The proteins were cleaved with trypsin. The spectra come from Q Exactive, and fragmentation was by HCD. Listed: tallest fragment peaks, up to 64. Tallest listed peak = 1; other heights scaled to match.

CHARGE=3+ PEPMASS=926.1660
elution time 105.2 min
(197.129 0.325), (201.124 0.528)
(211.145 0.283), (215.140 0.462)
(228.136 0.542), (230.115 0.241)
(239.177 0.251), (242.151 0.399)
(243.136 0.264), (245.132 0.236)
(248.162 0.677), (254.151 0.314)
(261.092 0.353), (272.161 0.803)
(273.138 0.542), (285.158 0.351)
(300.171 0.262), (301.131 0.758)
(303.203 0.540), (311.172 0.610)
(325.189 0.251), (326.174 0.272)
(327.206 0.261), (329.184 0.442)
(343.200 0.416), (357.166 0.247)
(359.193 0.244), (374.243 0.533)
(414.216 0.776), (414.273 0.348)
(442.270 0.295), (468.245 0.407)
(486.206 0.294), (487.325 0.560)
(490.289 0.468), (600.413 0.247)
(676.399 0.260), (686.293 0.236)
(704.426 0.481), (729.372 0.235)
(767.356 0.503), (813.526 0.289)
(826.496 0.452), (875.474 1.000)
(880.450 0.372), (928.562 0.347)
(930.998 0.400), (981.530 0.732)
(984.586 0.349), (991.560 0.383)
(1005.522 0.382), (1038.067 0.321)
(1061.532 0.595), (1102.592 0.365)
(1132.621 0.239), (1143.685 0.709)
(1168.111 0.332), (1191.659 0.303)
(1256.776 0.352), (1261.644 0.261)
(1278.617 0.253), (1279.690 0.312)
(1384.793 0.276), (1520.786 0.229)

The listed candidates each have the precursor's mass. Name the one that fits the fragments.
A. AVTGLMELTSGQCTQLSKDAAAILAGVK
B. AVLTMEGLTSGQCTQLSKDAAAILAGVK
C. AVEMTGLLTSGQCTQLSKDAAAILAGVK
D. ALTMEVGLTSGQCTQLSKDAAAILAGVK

The answer is A.

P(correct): 99%
Ion assignments:
- internal-AGV, 228.136
- internal-LAG, 242.151
- b3-H2O+, 254.151
- b3+, 272.161
- y3+, 303.203
- b4-H2O+, 311.172
- internal-TQL-H2O, 325.189
- internal-AAAI, 327.206
- b4+, 329.184
- internal-TQL, 343.200
- internal-LTSG, 359.193
- y4+, 374.243
- a5+, 414.273
- b5+, 442.270
- y5+, 487.325
- y6+, 600.413
- y9+, 813.526
- y10+, 928.562
- y19++, 930.998
- y20++, 981.530
- y21++, 1038.067
- y22++, 1102.592
- y12+, 1143.685
- y23++, 1168.111
- y13+, 1256.776